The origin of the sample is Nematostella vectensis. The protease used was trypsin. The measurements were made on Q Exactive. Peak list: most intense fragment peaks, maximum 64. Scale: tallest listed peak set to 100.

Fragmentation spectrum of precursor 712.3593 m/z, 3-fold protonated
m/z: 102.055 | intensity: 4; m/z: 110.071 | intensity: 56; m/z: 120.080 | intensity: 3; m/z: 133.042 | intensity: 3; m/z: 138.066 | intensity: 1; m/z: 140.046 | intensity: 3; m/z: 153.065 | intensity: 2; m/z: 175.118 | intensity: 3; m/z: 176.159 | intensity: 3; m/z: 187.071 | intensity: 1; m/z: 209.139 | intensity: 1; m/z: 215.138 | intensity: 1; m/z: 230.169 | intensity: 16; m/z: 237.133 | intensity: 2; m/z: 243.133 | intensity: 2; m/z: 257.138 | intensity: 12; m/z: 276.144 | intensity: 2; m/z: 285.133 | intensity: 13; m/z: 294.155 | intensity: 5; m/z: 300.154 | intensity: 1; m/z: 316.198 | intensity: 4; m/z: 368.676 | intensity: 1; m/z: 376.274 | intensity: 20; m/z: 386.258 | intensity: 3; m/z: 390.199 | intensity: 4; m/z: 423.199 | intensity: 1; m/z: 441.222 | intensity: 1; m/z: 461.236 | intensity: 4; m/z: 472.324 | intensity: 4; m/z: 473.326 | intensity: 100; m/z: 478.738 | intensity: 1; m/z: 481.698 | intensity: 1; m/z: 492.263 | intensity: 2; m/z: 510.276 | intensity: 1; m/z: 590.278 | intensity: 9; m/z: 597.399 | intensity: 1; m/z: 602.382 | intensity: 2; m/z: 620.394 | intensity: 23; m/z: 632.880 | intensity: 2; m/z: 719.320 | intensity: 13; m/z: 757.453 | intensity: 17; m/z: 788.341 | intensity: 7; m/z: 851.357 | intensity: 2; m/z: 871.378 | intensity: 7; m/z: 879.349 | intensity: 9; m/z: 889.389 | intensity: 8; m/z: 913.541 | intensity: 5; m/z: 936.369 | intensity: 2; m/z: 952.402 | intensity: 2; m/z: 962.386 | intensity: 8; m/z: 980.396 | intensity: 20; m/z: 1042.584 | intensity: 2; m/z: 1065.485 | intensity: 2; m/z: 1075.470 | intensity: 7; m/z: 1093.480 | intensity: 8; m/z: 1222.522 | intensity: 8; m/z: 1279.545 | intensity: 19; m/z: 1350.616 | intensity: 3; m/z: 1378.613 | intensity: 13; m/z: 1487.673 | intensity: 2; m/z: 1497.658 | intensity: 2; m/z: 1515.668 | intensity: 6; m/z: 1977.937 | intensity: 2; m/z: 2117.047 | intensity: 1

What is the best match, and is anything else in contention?
(tmt)-C(cam)AEEC(cam)TIEGVHFPK(tmt) (almost certain, 99%)

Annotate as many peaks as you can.
376.27 -> y1; 473.33 -> y2; 620.39 -> y3; 757.45 -> y4; 913.54 -> y6; 1042.58 -> y7; 390.20 -> b1; 461.24 -> b2; 590.28 -> b3; 719.32 -> b4; 879.35 -> b5; 980.40 -> b6; 1093.48 -> b7; 1222.52 -> b8; 1279.55 -> b9; 1378.61 -> b10; 1515.67 -> b11; 602.38 -> y3-H2O; 962.39 -> b6-H2O; 1075.47 -> b7-H2O; 1497.66 -> b11-H2O; 851.36 -> a5; 952.40 -> a6; 1065.49 -> a7; 1350.62 -> a10; 1487.67 -> a11; 187.07 -> int(EG); 209.14 -> int(VH-CO); 215.14 -> int(TI); 237.13 -> int(VH); 243.13 -> int(IE); 257.14 -> int(HF-CO); 285.13 -> int(HF); 294.16 -> int(GVH); 300.15 -> int(IEG); 423.20 -> int(EGVH); 441.22 -> int(GVHF); 102.06 -> E immonium; 110.07 -> H immonium; 120.08 -> F immonium; 133.04 -> C(cam) immonium; 230.17 -> whole tag

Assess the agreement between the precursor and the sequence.
We calculate m/z 712.3604, so the error is -1.5 ppm.